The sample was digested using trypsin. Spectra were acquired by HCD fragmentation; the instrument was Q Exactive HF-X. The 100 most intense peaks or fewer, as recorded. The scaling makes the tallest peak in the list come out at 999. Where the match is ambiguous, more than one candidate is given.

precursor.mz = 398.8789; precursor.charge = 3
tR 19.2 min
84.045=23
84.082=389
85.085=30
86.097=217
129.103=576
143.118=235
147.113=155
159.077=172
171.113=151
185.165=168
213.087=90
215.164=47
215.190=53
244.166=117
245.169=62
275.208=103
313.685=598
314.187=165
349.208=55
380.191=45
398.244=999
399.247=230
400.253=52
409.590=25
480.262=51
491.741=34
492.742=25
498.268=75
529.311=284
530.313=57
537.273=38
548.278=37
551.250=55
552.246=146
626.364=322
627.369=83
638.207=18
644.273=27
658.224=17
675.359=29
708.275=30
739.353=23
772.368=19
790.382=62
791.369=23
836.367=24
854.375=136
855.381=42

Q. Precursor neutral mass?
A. That works out to 1193.615 Da: (m/z − 1.00728) × 3.

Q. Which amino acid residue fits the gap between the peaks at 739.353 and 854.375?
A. Between the peaks lies a gap of 115.022, matching aspartate (D), for which the residue mass is 115.027.

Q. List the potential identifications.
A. VLKDAMM[Oxidation]DKK
Confidence in the match: 0.90
Close rivals: VLKDAM[Oxidation]MDKK, probability 0.05

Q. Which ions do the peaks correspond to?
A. 129.103 (y1-H2O), 84.082 (immonium K-NH3), 86.097 (immonium L/I), 185.165 (a2), 147.113 (y1), 854.375 (y7), 275.208 (y2), 790.382 (y7-CH4SO), 855.381 (y7 isotope), 537.273 (y4), 548.278 (y9^2+), 491.741 (y8^2+), 85.085 (immonium K-NH3 isotope), 836.367 (y7-H2O), 739.353 (y6)